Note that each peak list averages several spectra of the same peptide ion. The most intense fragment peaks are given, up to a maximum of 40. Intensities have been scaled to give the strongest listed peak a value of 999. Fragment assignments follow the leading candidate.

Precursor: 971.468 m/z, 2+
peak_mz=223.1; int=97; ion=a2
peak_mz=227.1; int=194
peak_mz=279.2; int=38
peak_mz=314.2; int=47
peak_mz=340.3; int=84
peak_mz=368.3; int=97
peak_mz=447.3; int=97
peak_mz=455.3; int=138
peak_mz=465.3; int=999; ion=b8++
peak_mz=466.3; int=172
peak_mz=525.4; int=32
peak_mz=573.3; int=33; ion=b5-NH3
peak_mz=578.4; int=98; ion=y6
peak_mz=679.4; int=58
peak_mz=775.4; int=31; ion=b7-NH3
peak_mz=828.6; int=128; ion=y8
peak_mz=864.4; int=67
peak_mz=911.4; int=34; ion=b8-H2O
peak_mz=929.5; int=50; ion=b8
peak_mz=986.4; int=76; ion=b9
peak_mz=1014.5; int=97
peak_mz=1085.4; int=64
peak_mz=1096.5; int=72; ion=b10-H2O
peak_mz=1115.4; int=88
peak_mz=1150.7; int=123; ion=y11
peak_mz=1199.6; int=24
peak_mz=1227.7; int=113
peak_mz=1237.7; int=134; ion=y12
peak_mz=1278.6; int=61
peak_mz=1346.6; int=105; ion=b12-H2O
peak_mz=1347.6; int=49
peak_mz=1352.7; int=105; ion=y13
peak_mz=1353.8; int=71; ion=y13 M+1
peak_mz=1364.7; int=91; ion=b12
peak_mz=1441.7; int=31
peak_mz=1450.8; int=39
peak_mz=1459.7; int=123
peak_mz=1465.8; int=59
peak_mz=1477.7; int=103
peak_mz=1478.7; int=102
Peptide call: YSPELDSHGQYSL[Label:13C(6)]PASGK
Conf.: highly likely, 90%
Mods: a heavy SILAC label on L13 | Formula: C79[13C]6H126N22O30 | Monoisotopic mass: 1940.9211 Da | From protein: Inhibitor of g-type lysozyme (pliG, P76002) | Taxon: Escherichia coli

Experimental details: The origin of the sample is Escherichia coli. Fragmentation used: HCD. Expect fragment mass errors of up to 0.5 m/z.